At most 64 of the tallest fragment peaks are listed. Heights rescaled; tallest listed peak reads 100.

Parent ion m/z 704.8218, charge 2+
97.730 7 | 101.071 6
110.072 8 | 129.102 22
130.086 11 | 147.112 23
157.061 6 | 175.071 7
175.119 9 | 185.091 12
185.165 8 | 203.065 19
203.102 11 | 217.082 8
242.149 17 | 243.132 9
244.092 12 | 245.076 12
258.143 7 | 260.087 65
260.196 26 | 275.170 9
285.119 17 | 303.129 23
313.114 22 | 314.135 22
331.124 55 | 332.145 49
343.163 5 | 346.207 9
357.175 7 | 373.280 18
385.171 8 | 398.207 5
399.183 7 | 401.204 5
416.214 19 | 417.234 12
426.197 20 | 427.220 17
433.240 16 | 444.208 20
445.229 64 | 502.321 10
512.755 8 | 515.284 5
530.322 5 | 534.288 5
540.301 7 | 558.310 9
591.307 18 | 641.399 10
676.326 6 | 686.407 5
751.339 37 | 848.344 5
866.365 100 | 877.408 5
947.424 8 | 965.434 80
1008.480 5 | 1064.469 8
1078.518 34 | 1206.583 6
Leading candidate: SDGALVDC[Carbamidomethyl]GTSAQK
Reliability: 0.99
Modified residues: carbamidomethylation on C8; Calculated mass: 1407.6300 Da; Mass error: -0.7 ppm; Share of listed intensity explained: 61%; Bond coverage: 12 of 13; Organism: Mus musculus; Precursor neutral mass: 1407.629 Da
Interpreted peaks:
97.730 7 <?> | 101.071 6 <imm(Q)>
110.072 8 <?> | 129.102 22 <y1-H2O>
130.086 11 <y1-NH3> | 147.112 23 <y1>
157.061 6 <?> | 175.071 7 <a2>
175.119 9 <?> | 185.091 12 <?>
185.165 8 <?> | 203.065 19 <b2>
203.102 11 <?> | 217.082 8 <?>
242.149 17 <int. GAL> | 243.132 9 <?>
244.092 12 <int. DGA> | 245.076 12 <?>
258.143 7 <y2-NH3> | 260.087 65 <b3>
260.196 26 <?> | 275.170 9 <y2>
285.119 17 <?> | 303.129 23 <a4>
313.114 22 <b4-H2O> | 314.135 22 <?>
331.124 55 <b4> | 332.145 49 <?>
343.163 5 <?> | 346.207 9 <y3>
357.175 7 <int. DGAL> | 373.280 18 <?>
385.171 8 <?> | 398.207 5 <?>
399.183 7 <?> | 401.204 5 <?>
416.214 19 <y4-NH3> | 417.234 12 <?>
426.197 20 <b5-H2O> | 427.220 17 <?>
433.240 16 <y4> | 444.208 20 <b5>
445.229 64 <?> | 502.321 10 <?>
512.755 8 <?> | 515.284 5 <?>
530.322 5 <?> | 534.288 5 <y5>
540.301 7 <?> | 558.310 9 <?>
591.307 18 <y6> | 641.399 10 <?>
676.326 6 <?> | 686.407 5 <?>
751.339 37 <y7> | 848.344 5 <?>
866.365 100 <y8> | 877.408 5 <?>
947.424 8 <y9-H2O> | 965.434 80 <y9>
1008.480 5 <?> | 1064.469 8 <?>
1078.518 34 <y10> | 1206.583 6 <y12>

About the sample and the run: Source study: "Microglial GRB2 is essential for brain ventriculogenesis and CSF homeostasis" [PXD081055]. Material from Mus musculus was analysed. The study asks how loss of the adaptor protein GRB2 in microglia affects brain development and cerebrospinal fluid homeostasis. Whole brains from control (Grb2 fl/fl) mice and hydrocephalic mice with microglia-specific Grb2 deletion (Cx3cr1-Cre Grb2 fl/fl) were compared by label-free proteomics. Sample details: material: whole brain; genotype: wild type (Grb2 fl/fl control). The proteins underwent trypsin digestion. The instrument in this experiment was Q Exactive Plus; ions were fragmented by HCD.